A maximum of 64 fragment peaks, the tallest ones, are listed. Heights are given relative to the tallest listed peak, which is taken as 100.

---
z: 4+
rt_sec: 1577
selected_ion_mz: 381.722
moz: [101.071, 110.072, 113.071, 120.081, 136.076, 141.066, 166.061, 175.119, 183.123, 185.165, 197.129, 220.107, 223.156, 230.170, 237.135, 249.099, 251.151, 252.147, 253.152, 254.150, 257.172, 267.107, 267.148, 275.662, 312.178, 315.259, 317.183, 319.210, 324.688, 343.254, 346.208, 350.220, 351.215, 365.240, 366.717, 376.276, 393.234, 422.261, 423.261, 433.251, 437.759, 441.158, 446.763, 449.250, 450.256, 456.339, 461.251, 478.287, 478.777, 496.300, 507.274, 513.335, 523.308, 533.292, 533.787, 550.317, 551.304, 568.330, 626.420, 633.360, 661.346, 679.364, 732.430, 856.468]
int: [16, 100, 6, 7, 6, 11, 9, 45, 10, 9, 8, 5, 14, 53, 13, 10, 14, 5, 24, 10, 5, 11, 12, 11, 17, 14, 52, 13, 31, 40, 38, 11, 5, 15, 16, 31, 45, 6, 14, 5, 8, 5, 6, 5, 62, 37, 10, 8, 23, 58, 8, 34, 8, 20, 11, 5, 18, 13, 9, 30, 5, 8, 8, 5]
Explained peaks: imm. H = 110.072, b2 = 450.256, y4 = 496.300, cleaved tag = 230.170, y5^2 = 317.183, b1 = 393.234, y1 = 175.119, y5 = 633.360, y8-NH3^2 = 478.777, b3-H2O = 533.292, b3 = 551.304, y2 = 312.178, imm. Q = 101.071, y6^2 = 366.717, a1 = 365.240, internal-HL-CO = 223.156, internal-HL = 251.151, y7^2 = 423.261, internal-VH = 237.135, internal-LVH = 350.220, y6 = 732.430, y4-H2O = 478.287, b4 = 679.364, a3 = 523.308, a2 = 422.261, imm. Y = 136.076, b4-H2O = 661.346
Best candidate: (+229.16)-YGTQLVHLAHR
P(correct): 0.99
Alternative assignments: none
Molecular formula: C66[13C]4H111N20[15N]O17
Calculated mass: 1522.8571 Da
Backbone bonds with an ion: 9 of 10
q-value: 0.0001
Source protein: DNA replication licensing factor MCM7 (Mcm7, A6KSS8)
Location: 33-43
Protein's organism: Rattus norvegicus
Measured neutral mass: 1522.859 Da

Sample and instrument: Derived from Rattus norvegicus. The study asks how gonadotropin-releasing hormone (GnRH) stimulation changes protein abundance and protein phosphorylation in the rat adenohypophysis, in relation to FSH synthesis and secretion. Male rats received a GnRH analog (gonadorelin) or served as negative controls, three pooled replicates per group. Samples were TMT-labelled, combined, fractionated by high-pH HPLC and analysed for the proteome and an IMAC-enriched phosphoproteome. Recorded for this sample: material: adenohypophysis; multiplexed conditions: negative control and GnRH (gonadorelin) treated. The protease used was trypsin. Run on Q Exactive HF, fragmented with HCD.